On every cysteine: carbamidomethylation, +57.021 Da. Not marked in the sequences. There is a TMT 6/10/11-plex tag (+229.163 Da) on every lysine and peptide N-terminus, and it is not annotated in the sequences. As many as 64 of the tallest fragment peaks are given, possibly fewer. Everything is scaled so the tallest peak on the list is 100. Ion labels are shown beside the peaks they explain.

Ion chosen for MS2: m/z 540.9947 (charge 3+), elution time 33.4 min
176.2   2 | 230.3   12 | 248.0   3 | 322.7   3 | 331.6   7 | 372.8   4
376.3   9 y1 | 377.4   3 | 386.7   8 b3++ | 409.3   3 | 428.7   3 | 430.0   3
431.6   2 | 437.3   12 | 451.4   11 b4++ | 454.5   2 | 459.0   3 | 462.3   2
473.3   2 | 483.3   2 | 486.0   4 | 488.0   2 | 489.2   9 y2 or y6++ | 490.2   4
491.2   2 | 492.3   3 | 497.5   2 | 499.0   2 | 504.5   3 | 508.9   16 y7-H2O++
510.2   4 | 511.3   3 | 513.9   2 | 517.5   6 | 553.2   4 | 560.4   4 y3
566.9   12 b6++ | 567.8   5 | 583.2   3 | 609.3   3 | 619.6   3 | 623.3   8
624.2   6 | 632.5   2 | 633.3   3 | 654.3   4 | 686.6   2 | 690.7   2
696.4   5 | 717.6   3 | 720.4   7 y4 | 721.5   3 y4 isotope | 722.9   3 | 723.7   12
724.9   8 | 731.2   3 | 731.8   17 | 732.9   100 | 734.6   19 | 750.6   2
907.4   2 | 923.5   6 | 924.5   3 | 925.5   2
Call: KGQECAIK - 99%
Mods: only the fixed ones | Theoretical neutral mass: 1619.9637 Da | Precursor error: -0.9 ppm | Explained intensity: 19% | Bonds covered: 5 of 7

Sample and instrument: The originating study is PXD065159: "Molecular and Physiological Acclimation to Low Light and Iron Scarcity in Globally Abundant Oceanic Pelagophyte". Sample species: Pelagomonas calceolata. Cell pellets lysed, proteins reduced, alkylated, trypsin digested, C18 desalted, TMT10plex labelled with pooled reference channels, five sets fractionated by high-pH C18 and analysed on an LTQ Orbitrap Velos. Sample details: strain: CCMP1756; material: cells; medium: Aquil synthetic seawater; mixed conditions: iron replete, deplete and resupply at high and low light, day and night, plus pooled reference; fraction: 3. The proteins underwent trypsin digestion. Data were collected with CID fragmentation on LTQ Orbitrap Velos. Fragment tolerance: 0.5 m/z.